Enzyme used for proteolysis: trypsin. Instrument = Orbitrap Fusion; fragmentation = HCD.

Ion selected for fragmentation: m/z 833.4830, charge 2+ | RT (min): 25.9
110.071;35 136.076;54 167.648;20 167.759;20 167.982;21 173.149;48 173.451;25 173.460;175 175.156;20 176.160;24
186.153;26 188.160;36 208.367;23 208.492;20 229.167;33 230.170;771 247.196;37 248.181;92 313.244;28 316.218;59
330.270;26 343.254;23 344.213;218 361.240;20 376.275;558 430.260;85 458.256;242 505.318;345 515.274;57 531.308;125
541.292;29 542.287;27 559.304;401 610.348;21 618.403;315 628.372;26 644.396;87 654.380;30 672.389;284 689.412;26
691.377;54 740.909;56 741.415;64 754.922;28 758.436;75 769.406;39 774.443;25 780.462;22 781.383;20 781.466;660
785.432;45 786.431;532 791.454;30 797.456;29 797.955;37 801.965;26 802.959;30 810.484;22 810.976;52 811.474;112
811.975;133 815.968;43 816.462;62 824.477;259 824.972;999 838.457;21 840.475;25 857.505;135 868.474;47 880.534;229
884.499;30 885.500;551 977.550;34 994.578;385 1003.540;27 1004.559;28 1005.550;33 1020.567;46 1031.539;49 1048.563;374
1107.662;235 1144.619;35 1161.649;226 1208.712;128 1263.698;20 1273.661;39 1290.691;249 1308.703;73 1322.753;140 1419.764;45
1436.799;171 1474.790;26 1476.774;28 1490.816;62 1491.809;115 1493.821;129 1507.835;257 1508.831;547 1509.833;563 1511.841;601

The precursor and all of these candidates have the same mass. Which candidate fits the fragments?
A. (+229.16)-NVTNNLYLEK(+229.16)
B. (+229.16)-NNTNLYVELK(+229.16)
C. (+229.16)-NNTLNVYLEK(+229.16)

C
Matches (b and y ions) = 10 for A, 12 for B and 18 for C.

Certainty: very strong, 99%
Peak identities:
- 136.076: imm Y
- 230.170: cleaved tag
- 316.218: a1
- 344.213: b1
- 376.275: y1
- 430.260: a2
- 458.256: b2
- 505.318: y2
- 531.308: a3
- 541.292: b3-18
- 559.304: b3
- 618.403: y3
- 644.396: a4
- 654.380: b4-18
- 672.389: b4
- 758.436: a5
- 769.406: b5-17
- 781.466: y4
- 786.431: b5
- 824.477: prec-18^2
- 824.972: prec-17^2
- 857.505: a6
- 868.474: b6-17
- 880.534: y5
- 885.500: b6
- 977.550: y6-17
- 994.578: y6
- 1020.567: a7
- 1031.539: b7-17
- 1048.563: b7
- 1107.662: y7
- 1144.619: b8-17
- 1161.649: b8
- 1208.712: y8
- 1273.661: b9-17
- 1290.691: b9
- 1322.753: y9